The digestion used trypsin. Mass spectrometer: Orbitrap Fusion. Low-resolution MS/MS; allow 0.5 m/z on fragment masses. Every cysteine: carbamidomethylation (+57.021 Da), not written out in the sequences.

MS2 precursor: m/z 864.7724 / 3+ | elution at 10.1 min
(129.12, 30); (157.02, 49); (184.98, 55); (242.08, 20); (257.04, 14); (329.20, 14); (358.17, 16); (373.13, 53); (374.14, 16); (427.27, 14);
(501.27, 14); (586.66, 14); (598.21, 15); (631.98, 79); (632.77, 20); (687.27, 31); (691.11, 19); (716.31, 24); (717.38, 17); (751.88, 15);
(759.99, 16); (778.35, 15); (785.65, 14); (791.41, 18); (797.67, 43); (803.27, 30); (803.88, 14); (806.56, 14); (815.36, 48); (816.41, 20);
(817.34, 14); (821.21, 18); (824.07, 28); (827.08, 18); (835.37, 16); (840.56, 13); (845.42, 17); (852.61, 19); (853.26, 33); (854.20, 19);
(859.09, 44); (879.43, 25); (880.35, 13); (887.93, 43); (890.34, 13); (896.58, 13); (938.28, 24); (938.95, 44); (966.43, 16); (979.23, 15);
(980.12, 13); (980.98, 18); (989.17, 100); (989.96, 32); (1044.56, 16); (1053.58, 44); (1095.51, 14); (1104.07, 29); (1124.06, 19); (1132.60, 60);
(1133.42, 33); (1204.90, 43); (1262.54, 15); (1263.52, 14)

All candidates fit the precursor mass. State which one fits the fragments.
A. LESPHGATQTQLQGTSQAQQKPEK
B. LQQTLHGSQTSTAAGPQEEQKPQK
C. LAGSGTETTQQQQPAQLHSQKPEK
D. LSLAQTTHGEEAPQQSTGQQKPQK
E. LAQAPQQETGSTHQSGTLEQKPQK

It's C: LAGSGTETTQQQQPAQLHSQKPEK.

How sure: very high, 99%
Assignments:
mz,ion
129.12,y1-18
157.02,a2
184.98,b2
242.08,b3
329.20,b4
358.17,a5
373.13,y3
374.14,y3 isotope
427.27,y7^2
501.27,y4
598.21,b7-18
631.98,y11^2
716.31,y6
759.99,y13^2
824.07,y14^2
827.08,y23^3
835.37,y7-18
853.26,y7
854.20,y7 isotope
859.09,prec-18^3
887.93,y15^2
938.95,b18^2 or y16^2
966.43,y8
989.17,y17^2
1044.56,y18-18^2
1053.58,y18^2
1104.07,y19^2
1132.60,y20^2
1204.90,y22^2
1262.54,y11
1263.52,y11 isotope